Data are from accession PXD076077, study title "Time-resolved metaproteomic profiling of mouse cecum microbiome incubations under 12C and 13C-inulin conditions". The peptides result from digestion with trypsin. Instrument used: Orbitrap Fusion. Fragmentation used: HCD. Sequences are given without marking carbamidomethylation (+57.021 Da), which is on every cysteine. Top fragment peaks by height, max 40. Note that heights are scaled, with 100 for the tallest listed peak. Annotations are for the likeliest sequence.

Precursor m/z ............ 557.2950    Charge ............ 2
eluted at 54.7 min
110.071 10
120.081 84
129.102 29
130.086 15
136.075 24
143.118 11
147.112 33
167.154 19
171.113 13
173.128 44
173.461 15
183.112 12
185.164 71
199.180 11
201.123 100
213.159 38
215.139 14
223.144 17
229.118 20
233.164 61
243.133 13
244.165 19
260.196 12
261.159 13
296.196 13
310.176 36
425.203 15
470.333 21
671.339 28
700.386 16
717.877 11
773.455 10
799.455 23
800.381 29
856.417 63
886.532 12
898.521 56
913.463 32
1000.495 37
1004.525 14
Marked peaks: 147.112 (y1) | 310.176 (y2) | 425.203 (y3) | 671.339 (y5) | 800.381 (y6) | 913.463 (y7) | 1000.495 (y8) | 201.123 (b2) | 129.102 (y1-H2O) | 130.086 (y1-NH3) | 183.112 (b2-H2O) | 296.196 (b3-H2O) | 173.128 (a2) | 215.139 (LE-CO internal) | 243.133 (LE internal) | 120.081 (imm F) | 136.075 (imm Y)
Proposed peptide: LSLEFVDYK
How sure: very strong, 99%
Modified residues: none; Mass error: +0.1 ppm; Cleavages seen: 7 of 8; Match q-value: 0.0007; Observed mass: 1112.575 Da; Order not shown by the fragments: F5-V6